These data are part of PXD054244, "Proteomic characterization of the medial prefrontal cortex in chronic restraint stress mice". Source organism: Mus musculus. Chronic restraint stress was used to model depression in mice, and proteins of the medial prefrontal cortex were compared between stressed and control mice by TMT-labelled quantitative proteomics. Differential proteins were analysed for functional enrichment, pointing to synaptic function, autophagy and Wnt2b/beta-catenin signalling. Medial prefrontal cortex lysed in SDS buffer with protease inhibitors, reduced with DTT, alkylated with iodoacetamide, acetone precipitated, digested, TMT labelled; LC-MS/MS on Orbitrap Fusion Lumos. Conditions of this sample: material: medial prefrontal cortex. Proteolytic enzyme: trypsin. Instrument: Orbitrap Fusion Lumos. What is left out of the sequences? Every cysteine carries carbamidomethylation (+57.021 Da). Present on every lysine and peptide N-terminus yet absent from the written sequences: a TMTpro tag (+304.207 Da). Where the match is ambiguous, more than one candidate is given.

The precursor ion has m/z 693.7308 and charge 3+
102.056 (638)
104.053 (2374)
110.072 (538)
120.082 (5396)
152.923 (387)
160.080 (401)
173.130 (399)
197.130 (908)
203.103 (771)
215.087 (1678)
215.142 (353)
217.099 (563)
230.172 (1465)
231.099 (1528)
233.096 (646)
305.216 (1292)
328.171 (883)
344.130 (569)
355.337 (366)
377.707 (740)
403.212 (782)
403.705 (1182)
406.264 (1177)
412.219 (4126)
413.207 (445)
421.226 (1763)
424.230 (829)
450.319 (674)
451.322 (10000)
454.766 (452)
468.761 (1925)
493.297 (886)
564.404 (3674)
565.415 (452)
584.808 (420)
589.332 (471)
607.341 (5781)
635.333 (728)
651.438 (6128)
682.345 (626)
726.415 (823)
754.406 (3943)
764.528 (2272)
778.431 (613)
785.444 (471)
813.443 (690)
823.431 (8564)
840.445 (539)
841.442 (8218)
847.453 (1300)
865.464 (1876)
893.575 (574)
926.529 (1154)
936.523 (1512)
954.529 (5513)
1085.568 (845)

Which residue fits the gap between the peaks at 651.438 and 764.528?
The spacing comes out at 113.090. That corresponds to leucine or isoleucine (L/I), residue mass 113.084.

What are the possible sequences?
TSNFSLMTELSIK
Chance of being right: 0.99

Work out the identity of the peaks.
mz,ion
451.322,y1
564.404,y2
651.438,y3
764.528,y4
893.575,y5
406.264,b1
493.297,b2
607.341,b3
754.406,b4
841.442,b5
954.529,b6
1085.568,b7
589.332,b3-H2O
823.431,b5-H2O
936.523,b6-H2O
726.415,a4
813.443,a5
926.529,a6
203.103,internal TE-CO
215.087,internal MT-H2O
231.099,internal TE
233.096,internal MT
102.056,immonium E
104.053,immonium M
120.082,immonium F
305.216,whole tag